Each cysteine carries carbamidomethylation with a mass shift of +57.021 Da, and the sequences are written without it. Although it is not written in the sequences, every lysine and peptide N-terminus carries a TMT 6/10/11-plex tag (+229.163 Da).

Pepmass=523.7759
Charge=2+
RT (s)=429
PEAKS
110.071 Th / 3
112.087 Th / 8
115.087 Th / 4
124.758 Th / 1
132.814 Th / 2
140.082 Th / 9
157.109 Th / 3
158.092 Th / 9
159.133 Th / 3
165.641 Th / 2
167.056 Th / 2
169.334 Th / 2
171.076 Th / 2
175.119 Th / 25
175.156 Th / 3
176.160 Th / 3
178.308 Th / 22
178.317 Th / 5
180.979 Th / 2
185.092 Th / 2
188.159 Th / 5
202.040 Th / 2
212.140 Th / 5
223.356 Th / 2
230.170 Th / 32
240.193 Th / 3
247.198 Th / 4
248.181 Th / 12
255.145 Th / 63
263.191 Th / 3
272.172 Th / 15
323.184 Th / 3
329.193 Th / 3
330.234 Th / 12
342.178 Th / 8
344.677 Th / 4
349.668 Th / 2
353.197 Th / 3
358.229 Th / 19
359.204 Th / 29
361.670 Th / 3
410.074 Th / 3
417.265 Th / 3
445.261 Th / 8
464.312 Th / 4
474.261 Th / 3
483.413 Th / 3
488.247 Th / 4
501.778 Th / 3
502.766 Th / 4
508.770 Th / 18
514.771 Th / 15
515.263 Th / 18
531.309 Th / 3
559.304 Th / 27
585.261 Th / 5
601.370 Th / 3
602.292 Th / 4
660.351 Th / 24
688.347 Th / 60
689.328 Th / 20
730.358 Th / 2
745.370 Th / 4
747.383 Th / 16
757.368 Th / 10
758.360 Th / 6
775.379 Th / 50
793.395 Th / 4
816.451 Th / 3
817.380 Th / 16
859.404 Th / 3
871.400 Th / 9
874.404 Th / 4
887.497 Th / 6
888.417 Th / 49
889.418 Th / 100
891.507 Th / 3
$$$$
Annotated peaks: 175.12 y1, 272.17 y2, 359.20 y3, 488.25 y4, 602.29 y5, 689.33 y6, 358.23 b1, 445.26 b2, 559.30 b3, 688.35 b4, 775.38 b5, 157.11 y1-H2O, 158.09 y1-NH3, 255.15 y2-NH3, 342.18 y3-NH3, 585.26 y5-NH3, 757.37 b5-H2O, 330.23 a1, 417.27 a2, 531.31 a3, 660.35 a4, 747.38 a5, 514.77 precursor-H2O(2+), 515.26 precursor-NH3(2+), 185.09 SP internal, 112.09 imm. R-NH3, 230.17 intact tag
Top hit: QSNESPR
Confidence in the match: 0.99
Other candidates: none in contention
PTMs: only the fixed ones
Calculated monoisotopic mass: 1045.5355 Da
Share of listed intensity explained: 57%

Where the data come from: Sampled organism(s): Arabidopsis thaliana. The sample: strain: Col-4; material: seedlings; genotype: wild type; medium: half-strength Murashige and Skoog, 1% sucrose, agar; fraction: 5. For digestion, trypsin was used. Instrument: Orbitrap Fusion Lumos (fragmentation by HCD).